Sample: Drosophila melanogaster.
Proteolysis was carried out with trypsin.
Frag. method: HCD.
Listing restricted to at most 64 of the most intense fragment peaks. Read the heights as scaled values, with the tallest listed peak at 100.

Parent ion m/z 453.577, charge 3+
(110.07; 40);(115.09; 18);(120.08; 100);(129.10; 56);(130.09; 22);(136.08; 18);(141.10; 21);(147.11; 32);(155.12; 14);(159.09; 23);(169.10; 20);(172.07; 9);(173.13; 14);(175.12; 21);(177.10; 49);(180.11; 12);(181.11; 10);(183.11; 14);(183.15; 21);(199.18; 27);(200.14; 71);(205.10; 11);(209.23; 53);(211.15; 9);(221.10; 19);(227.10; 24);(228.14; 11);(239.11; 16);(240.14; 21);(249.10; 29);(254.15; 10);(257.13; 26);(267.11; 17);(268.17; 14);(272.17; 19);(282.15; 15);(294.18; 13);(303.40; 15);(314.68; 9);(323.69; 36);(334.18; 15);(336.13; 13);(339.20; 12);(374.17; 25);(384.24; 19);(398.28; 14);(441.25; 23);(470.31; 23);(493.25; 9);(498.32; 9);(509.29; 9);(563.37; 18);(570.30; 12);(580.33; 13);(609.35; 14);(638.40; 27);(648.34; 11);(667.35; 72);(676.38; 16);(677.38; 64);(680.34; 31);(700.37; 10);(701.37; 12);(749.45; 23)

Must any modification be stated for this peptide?
Negative.

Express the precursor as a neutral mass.
A neutral mass of 1357.709 Da follows from (m/z − 1.00728) × 3.

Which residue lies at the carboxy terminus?
K (lysine).

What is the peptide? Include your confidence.
  EHSKPIPEFFK | 0.99

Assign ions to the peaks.
110.07 is imm. H; 120.08 is imm. F; 129.10 is y1-H2O; 130.09 is y1-NH3; 147.11 is y1; 239.11 is a2; 249.10 is b2-H2O; 267.11 is b2; 294.18 is y2; 334.18 is y5++; 336.13 is b3-H2O; 374.17 is PEF internal; 441.25 is y3; 570.30 is y4; 667.35 is y5